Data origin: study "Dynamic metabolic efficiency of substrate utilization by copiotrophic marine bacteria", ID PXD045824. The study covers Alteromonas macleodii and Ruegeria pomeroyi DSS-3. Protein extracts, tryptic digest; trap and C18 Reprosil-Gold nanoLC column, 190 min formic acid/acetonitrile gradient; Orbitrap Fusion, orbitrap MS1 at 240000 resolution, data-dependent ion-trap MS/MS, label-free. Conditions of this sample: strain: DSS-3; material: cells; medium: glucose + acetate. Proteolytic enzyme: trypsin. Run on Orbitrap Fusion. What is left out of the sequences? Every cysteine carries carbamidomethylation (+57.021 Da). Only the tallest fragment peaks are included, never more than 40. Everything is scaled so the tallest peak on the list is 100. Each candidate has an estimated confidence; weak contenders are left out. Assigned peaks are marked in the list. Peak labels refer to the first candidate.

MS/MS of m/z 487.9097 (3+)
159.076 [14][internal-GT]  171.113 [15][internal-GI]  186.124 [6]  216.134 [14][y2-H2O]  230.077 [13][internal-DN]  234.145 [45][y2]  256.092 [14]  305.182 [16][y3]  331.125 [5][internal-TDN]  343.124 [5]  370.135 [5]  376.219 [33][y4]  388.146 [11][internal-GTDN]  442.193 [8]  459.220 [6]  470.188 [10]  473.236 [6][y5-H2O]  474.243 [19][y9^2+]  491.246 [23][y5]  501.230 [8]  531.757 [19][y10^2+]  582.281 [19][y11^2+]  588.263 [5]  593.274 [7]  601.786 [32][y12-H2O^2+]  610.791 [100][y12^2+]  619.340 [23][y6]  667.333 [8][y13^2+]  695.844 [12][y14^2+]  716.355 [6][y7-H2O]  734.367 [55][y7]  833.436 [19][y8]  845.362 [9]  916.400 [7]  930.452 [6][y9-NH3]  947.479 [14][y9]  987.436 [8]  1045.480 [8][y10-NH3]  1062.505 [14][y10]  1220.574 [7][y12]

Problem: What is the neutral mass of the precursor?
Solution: Multiplying (m/z − 1.00728) by 3 gives a neutral mass of 1460.707 Da.

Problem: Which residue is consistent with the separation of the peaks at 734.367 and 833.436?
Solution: Gap 99.069: valine (V), residue mass 99.068.

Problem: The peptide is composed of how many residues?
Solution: Peptide length = 15 residues.

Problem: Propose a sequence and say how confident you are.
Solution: AGIGTDNVDKDAASK 99%

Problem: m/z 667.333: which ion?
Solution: The ion at m/z 667.333 is y13^2+, corresponding to the last 13 residues (IGTDNVDKDAASK), charge 2+.